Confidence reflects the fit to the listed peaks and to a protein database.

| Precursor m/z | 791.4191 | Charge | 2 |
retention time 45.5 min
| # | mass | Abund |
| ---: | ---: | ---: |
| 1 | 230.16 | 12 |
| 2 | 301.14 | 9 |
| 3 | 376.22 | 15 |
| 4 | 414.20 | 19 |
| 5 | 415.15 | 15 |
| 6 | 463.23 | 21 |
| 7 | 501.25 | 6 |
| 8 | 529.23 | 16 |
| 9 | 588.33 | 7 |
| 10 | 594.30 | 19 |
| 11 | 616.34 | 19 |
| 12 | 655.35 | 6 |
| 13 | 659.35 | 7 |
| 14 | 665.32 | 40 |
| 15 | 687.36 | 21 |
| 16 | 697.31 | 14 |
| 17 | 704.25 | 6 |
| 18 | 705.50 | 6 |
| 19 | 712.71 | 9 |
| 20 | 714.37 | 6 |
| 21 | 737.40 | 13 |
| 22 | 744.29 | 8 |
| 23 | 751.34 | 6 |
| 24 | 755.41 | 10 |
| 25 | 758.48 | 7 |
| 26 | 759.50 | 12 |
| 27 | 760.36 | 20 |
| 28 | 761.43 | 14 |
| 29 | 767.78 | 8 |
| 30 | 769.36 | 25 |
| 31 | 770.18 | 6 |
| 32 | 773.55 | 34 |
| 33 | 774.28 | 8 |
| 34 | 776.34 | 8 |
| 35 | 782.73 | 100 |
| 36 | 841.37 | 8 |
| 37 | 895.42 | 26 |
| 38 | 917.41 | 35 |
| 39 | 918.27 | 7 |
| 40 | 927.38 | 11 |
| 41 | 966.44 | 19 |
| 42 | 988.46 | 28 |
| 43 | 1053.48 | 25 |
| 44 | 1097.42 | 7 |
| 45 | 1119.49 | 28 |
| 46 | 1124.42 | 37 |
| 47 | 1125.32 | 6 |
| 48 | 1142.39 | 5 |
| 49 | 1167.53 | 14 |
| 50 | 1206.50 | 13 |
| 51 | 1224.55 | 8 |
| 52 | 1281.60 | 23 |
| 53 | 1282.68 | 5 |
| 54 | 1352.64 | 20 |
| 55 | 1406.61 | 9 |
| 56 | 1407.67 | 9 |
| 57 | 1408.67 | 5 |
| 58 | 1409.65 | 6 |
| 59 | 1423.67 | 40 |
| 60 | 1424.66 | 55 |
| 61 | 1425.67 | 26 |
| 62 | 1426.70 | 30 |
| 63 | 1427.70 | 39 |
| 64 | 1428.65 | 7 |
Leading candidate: (+229.16)-ANNSATEAMSK(+229.16)
Est. probability: 99%
Next best: nothing close
Formula: C59[13C]8H114N16[15N]2O23S
Precursor mass error: +0.2 ppm
Share of listed intensity explained: 48%
Bonds covered: 9 of 10
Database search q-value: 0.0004
Protein match: Desmoplakin (Dsp, E9Q557)
Residues: 1529-1539
Protein's organism: Mus musculus
Measured neutral mass: 1580.824 Da
Order taken from the database: T6-E7
Peak labels:
m/z 301.14: b1
m/z 376.22: y1
m/z 463.23: y2
m/z 501.25: a3
m/z 529.23: b3
m/z 588.33: a4
m/z 594.30: y3
m/z 616.34: b4
m/z 659.35: a5
m/z 665.32: y4
m/z 687.36: b5
m/z 760.36: a6
m/z 776.34: y5-H2O
m/z 782.73: parent-H2O++
m/z 895.42: y6
m/z 917.41: b7
m/z 918.27: b7 13C
m/z 966.44: y7
m/z 988.46: b8
m/z 1053.48: y8
m/z 1119.49: b9
m/z 1167.53: y9
m/z 1206.50: b10
m/z 1281.60: y10
m/z 1282.68: y10 13C

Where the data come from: The material is from Mus musculus. Protease: trypsin. The spectra come from Orbitrap Fusion Lumos, and fragmentation was by CID. Fragment m/z values are accurate only to about 0.5.